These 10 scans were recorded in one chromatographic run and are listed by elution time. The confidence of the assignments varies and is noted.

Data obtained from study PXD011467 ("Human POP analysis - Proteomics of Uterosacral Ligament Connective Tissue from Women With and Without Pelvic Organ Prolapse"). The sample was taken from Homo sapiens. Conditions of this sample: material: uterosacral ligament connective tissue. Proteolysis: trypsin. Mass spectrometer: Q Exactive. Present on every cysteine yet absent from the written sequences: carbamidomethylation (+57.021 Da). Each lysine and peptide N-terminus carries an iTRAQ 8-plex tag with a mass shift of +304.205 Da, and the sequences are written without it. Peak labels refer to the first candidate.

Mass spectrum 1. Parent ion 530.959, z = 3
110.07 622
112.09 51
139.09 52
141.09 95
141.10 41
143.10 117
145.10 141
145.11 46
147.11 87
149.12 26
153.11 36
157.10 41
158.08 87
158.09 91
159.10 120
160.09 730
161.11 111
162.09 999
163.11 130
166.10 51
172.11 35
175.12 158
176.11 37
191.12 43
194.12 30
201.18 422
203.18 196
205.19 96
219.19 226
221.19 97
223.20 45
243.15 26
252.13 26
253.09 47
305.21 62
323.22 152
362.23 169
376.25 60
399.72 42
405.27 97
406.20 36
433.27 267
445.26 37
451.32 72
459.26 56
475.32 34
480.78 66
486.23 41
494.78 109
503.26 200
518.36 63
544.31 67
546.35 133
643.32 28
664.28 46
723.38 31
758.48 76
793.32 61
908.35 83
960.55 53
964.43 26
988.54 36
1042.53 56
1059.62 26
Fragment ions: 175.12 is y1 +R, 160.09 is y3^2 +SG, 406.20 is y4 +S, 503.26 is y5 +P, 252.13 is y5^2, 1042.53 is y12, 459.26 is b7^2, 988.54 is b8 +A, 494.78 is b8^2, 544.31 is b9^2 +V, 158.09 is y1-NH3, 486.23 is y5-NH3, 960.55 is a8, 112.09 is imm(R-NH3)
Candidate peptides:
1. SRPAGGSAVPSSGR with an M+1 precursor [99%]

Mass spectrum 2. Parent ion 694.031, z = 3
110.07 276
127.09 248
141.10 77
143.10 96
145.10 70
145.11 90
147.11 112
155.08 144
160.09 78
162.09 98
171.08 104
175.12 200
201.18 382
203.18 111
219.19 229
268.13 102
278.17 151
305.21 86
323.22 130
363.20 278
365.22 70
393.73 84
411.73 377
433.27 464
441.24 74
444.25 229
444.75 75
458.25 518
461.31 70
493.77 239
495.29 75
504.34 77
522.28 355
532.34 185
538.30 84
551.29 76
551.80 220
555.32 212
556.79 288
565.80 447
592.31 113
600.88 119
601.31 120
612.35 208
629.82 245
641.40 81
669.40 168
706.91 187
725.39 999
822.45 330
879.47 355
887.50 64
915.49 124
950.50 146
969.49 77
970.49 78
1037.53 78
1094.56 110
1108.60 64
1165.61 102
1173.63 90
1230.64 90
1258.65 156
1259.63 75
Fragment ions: 175.12 is y1 +R, 555.32 is y5, 278.17 is y5^2, 612.35 is y6 +G, 725.39 is y7 +P[+15.9949], 363.20 is y7^2, 822.45 is y8 +P, 411.73 is y8^2, 879.47 is y9 +G, 950.50 is y10 +A, 1037.53 is y11 +S, 1094.56 is y12 +G, 1165.61 is y13 +A, 461.31 is b1 +R, 365.22 is b4^2 +GPN, 393.73 is b5^2 +G, 915.49 is b6 +E, 458.25 is b6^2, 493.77 is b7^2 +A, 522.28 is b8^2 +G, 565.80 is b9^2 +S, 601.31 is b10^2 +A, 1258.65 is b11 +G, 629.82 is b11^2, 441.24 is y4-NH3, 538.30 is y5-NH3, 969.49 is b7-NH3, 556.79 is b9-H2O^2, 592.31 is b10-H2O^2, 887.50 is a6, 1230.64 is a11, 127.09 is int(GP-CO), 155.08 is int(GP), 171.08 is int(P[+15.9949]G), 268.13 is int(GPP[+15.9949]), 305.21 is tag ion, 970.49 is b7-NH3 M+1
Candidate peptides:
1. RGPNGEAGSAGPP[+15.9949]GPP[+15.9949]GLR [75%]

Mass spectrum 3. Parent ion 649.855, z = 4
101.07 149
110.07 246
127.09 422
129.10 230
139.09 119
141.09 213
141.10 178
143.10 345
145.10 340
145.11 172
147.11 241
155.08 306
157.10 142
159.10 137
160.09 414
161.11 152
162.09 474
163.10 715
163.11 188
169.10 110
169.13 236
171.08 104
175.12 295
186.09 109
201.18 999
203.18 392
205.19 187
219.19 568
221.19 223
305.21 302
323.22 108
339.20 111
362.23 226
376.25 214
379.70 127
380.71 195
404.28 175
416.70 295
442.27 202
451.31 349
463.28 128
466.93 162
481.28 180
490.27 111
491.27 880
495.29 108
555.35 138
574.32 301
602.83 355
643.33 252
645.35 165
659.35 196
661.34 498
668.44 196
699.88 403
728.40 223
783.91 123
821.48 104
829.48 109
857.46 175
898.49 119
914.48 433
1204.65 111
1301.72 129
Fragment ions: 175.12 is y1 +R, 490.27 is y6^2, 574.32 is y8^2 +PA, 1204.65 is y9 +G, 602.83 is y9^2, 1301.72 is y10 +P, 699.88 is y11^2 +P, 466.93 is y11^3, 728.40 is y12^2 +G, 362.23 is b1 +G, 491.27 is b2 +E, 661.34 is b4 +P[+15.9949]G, 857.46 is b6 +PV, 914.48 is b7 +G, 783.91 is y13-NH3^2, 643.33 is b4-H2O, 463.28 is a2, 645.35 is p-H2O^4, 101.07 is imm(Q), 305.21 is tag ion
Candidate peptides:
1. GEP[+15.9949]GPVGVQGPPGPAGEEGKR [70%]

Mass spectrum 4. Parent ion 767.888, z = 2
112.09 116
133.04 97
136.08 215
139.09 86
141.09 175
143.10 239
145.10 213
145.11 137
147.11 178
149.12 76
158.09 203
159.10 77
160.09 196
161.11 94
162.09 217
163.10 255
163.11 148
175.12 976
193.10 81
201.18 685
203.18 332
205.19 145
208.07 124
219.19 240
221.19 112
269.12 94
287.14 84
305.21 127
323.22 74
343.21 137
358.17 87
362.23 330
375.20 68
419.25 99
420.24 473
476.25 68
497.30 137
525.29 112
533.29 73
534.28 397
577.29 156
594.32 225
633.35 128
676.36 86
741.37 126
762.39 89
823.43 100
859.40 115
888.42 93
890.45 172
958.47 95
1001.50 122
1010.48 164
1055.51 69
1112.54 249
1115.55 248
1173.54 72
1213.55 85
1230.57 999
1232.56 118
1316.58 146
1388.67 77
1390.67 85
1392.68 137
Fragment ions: 175.12 is y1 +R, 888.42 is y8, 1001.50 is y9 +L, 1115.55 is y10 +N, 420.24 is b1 +N[+0.9840], 534.28 is b2 +N, 158.09 is y1-NH3, 375.20 is int(NLF), 476.25 is int(NLFT), 112.09 is imm(R-NH3), 136.08 is imm(Y), 305.21 is tag ion
Candidate peptides:
1. N[+0.9840]NLFTSSAGYR [40%]
2. NN[+0.9840]LFTSSAGYR [5%]
Positional isomers that this scan does not fully resolve.

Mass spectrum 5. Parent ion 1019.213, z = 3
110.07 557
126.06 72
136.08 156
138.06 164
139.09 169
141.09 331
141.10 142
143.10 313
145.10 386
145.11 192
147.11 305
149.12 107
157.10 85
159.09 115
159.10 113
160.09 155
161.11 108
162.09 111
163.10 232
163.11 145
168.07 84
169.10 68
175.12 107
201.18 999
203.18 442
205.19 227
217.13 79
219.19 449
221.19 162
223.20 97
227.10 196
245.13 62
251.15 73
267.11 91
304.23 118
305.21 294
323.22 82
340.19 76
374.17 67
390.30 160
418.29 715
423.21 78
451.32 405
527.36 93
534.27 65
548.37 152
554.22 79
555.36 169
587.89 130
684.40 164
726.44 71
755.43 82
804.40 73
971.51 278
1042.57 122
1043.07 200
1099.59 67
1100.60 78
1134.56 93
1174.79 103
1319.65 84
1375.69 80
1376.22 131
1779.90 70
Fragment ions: 451.32 is y1 +K, 726.44 is y3 +FQ, 1099.59 is y6 +PFE, 1042.57 is y14^2, 418.29 is b1 +L, 555.36 is b2 +H, 684.40 is b3 +E, 755.43 is b4 +A, 971.51 is b6 +TD, 1134.56 is b7 +Y, 1100.60 is b16^2, 390.30 is a1, 527.36 is a2, 374.17 is int(PFE), 110.07 is imm(H), 136.08 is imm(Y), 159.09 is imm(W), 1043.07 is y14^2 M+1
Candidate peptides:
1. LHEATDYPWRPALTPFEFQK with an M+1 precursor [99%]

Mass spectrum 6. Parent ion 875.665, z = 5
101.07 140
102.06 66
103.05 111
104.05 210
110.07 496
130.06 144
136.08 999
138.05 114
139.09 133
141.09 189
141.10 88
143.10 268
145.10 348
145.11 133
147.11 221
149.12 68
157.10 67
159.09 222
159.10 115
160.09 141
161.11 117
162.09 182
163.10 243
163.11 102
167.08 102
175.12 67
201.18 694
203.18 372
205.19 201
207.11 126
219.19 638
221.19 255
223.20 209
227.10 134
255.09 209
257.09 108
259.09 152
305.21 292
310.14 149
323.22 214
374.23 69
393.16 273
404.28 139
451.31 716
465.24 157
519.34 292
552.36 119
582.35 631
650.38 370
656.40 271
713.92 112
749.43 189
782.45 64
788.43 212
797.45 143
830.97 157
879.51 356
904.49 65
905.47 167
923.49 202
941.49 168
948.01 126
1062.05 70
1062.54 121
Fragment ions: 451.31 is y1 +K, 552.36 is y2 +T, 782.45 is y4 +ET, 879.51 is y5 +P, 656.40 is y6^2 +K, 713.92 is y7^2 +D, 749.43 is y8^2 +A, 830.97 is y9^2 +Y, 904.49 is y10^2 +F, 948.01 is y11^2 +S, 519.34 is b2 +TL, 650.38 is b3 +M, 797.45 is b4 +F, 941.49 is b6 +GS, 1062.05 is b13^2, 923.49 is b6-H2O, 102.06 is imm(E), 104.05 is imm(M), 136.08 is imm(Y), 159.09 is imm(W), 305.21 is tag ion
Candidate peptides:
1. TLMFGSYLDDEKNWGLSFYADKPETTK with an M+1 precursor [80%]
2. TLMFGSYLDDEKN[+0.9840]WGLSFYADKPETTK [20%]
Deamidation and a 13C precursor both add about 1 Da.

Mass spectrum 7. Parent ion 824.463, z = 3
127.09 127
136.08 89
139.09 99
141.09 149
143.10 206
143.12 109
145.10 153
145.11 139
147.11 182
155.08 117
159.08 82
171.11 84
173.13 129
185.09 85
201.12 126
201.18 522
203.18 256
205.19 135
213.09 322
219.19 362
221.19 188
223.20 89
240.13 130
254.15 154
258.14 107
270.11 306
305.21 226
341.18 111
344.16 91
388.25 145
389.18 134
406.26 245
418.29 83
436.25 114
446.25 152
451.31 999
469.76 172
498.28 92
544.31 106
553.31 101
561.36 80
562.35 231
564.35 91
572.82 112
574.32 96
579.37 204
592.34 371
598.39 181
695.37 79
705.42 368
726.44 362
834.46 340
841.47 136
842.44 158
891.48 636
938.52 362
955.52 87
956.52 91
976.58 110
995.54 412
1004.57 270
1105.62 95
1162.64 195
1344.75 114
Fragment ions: 451.31 is y1 +K, 579.37 is y2 +Q, 726.44 is y3 +F, 841.47 is y4 +D, 938.52 is y5 +P, 469.76 is y5^2, 995.54 is y6 +G, 498.28 is y6^2, 406.26 is b1 +T, 592.34 is b2 +W, 705.42 is b3 +I, 834.46 is b4 +E, 891.48 is b5 +G, 1004.57 is b6 +L, 1105.62 is b7 +T, 1162.64 is b8 +G, 561.36 is y2-H2O, 562.35 is y2-NH3, 574.32 is b2-H2O, 1344.75 is b10-H2O, 564.35 is a2, 976.58 is a6, 127.09 is int(GP-CO), 143.12 is int(GL-CO), 155.08 is int(GP), 159.08 is int(TG), 171.11 is int(GL), 173.13 is int(LS-CO), 185.09 is int(PD-CO), 201.12 is int(LS), 213.09 is int(PD), 240.13 is int(GLS-H2O), 258.14 is int(GLS), 270.11 is int(GPD), 305.21 is tag ion
Candidate peptides:
1. TWIEGLTGLSIGPDFQK with an M+1 precursor [99%]

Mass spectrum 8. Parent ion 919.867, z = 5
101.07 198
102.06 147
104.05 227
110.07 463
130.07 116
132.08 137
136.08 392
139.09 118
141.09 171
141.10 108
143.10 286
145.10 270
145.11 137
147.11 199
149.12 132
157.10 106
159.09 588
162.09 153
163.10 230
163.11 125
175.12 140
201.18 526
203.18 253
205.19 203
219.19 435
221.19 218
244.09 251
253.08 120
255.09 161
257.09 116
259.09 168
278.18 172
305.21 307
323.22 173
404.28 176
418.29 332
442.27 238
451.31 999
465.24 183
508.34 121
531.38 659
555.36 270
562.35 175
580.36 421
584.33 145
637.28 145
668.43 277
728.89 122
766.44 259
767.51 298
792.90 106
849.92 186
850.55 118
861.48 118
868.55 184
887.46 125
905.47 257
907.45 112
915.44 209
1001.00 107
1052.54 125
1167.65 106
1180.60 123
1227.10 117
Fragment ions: 451.31 is y1 +K, 580.36 is y2 +E, 766.44 is y3 +W, 442.27 is b1 +H, 555.36 is b2 +L, 278.18 is b2^2, 668.43 is b3 +I, 868.55 is b5 +VT, 792.90 is b12^2, 849.92 is b13^2 +N, 915.44 is b14^2 +M, 562.35 is y2-H2O, 850.55 is b5-H2O, 101.07 is imm(Q), 102.06 is imm(E), 104.05 is imm(M), 110.07 is imm(H), 136.08 is imm(Y), 159.09 is imm(W)
Candidate peptides:
1. HLIVTPSGCGEQ[+0.9840]NMIGMTPTVIAVHYLDETEQWEK with an M+2 precursor [70%]
2. HLIVTPSGCGEQN[+0.9840]MIGMTPTVIAVHYLDETEQWEK with an M+2 precursor [20%]

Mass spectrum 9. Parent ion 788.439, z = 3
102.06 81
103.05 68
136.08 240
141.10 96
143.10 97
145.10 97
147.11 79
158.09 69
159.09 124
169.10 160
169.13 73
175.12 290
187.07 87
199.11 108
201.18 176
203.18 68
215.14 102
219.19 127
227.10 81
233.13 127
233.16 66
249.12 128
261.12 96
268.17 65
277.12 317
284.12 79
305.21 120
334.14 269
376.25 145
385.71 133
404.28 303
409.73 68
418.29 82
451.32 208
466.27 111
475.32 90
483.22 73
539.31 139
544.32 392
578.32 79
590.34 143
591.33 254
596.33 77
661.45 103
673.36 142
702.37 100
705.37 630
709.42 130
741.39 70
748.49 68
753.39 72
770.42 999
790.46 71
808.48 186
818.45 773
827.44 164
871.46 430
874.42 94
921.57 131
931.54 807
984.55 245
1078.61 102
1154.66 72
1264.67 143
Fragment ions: 175.12 is y1 +R, 544.32 is y5, 673.36 is y6 +E, 770.42 is y7 +P, 385.71 is y7^2, 871.46 is y8 +T, 984.55 is y9 +L, 1154.66 is y11 +GL, 591.33 is y16^3, 404.28 is b1 +V, 475.32 is b2 +A, 590.34 is b3 +D, 705.37 is b4 +D, 818.45 is b5 +L, 931.54 is b6 +L, 1078.61 is b7 +F, 1264.67 is b9 +EG, 158.09 is y1-NH3, 753.39 is y7-NH3, 790.46 is a5, 187.07 is int(AD), 199.11 is int(TP), 215.14 is int(LT), 227.10 is int(PE), 249.12 is int(FE-CO), 277.12 is int(FE), 284.12 is int(PEG), 334.14 is int(FEG), 483.22 is int(PEGAQ), 102.06 is imm(E)
Candidate peptides:
1. VADDLLFEGLLTPEGAQIR with an M+2 precursor [99%]

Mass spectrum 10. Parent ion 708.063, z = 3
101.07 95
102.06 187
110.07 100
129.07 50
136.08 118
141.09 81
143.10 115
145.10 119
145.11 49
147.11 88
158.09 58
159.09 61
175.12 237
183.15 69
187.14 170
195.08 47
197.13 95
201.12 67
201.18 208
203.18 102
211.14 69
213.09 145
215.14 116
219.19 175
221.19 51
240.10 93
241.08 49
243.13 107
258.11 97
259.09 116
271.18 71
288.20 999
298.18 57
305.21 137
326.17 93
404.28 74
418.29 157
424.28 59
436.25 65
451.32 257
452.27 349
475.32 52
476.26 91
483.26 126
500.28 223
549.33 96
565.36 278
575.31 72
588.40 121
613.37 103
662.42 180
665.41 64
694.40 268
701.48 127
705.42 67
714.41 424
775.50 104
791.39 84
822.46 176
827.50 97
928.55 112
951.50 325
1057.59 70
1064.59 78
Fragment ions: 175.12 is y1 +R, 288.20 is y2 +L, 500.28 is y4 +PD, 613.37 is y5 +I, 714.41 is y6 +T, 827.50 is y7 +I, 928.55 is y8 +T, 1057.59 is y9 +E, 452.27 is b1 +F, 565.36 is b2 +L, 694.40 is b3 +E, 822.46 is b4 +Q, 951.50 is b5 +E, 1064.59 is b6 +L, 158.09 is y1-NH3, 271.18 is y2-NH3, 483.26 is y4-NH3, 298.18 is y5-H2O^2, 424.28 is a1, 183.15 is int(IP-CO), 187.14 is int(TI-CO), 197.13 is int(TI-H2O), 211.14 is int(IP), 213.09 is int(PD), 215.14 is int(TI), 240.10 is int(EQ-H2O), 243.13 is int(LE), 258.11 is int(EQ), 326.17 is int(IPD), 101.07 is imm(Q), 102.06 is imm(E)
Candidate peptides:
1. FLEQELETITIPDLR with an M+1 precursor [99%]